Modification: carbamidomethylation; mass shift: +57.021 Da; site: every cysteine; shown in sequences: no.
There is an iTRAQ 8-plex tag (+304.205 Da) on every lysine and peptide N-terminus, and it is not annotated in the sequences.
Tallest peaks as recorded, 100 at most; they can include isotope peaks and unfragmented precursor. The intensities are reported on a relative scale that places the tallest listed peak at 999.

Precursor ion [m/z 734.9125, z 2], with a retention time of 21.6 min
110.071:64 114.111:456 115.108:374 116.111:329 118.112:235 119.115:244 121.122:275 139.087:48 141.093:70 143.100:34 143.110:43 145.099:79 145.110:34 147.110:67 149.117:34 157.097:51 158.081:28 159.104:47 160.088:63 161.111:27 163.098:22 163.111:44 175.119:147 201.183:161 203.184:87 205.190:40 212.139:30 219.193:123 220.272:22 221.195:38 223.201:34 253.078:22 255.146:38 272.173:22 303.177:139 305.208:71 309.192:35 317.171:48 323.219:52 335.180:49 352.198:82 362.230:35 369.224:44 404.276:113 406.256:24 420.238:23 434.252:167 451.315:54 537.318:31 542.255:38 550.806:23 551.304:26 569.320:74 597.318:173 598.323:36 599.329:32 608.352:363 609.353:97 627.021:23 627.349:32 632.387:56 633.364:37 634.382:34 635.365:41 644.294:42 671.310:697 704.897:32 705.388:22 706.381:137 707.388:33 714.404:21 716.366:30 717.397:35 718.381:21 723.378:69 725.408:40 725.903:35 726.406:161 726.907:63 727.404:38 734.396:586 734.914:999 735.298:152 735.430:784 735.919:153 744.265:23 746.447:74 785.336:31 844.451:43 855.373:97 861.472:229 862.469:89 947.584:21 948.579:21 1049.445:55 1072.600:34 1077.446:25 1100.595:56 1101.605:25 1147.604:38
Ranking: {"GRLDDAPAPPR": 0.99}
Molecular formula: C56[13C]7H105N20[15N]O19
Error: +0.3 ppm
Explained intensity: 45%
Backbone bonds with an ion: 7 of 10
Protein's organism: Penaeus vannamei
Observed mass: 1467.810 Da
Order not fixed by the main ion series: R2-D4, P7-A8
Matched peaks:
734.914 → precursor++
114.111 → reporter ion
115.108 → reporter ion
608.352 → y6
116.111 → reporter ion
121.122 → reporter ion
119.115 → reporter ion
118.112 → reporter ion
861.472 → b5
726.406 → precursor-NH3++
175.119 → y1
609.353 → y6 iso1
862.469 → b5 iso1
352.198 → y3-NH3
746.447 → b4
723.378 → y7
726.907 → precursor-NH3++ iso1
1100.595 → b8
369.224 → y3
844.451 → b5-NH3
255.146 → y2-NH3
727.404 → precursor-NH3++ iso2
362.230 → b1
1072.600 → a8
537.318 → y5
551.304 → b8++ iso1
1101.605 → b8 iso1
550.806 → b8++
272.173 → y2

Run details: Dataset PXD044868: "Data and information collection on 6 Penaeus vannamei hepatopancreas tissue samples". The biological source of the sample is Penaeus vannamei. Sample conditions: material: hepatopancreas; treatment: white spot syndrome virus infection; time: 12 h post infection. The proteins underwent trypsin digestion. These spectra were measured on Q Exactive HF.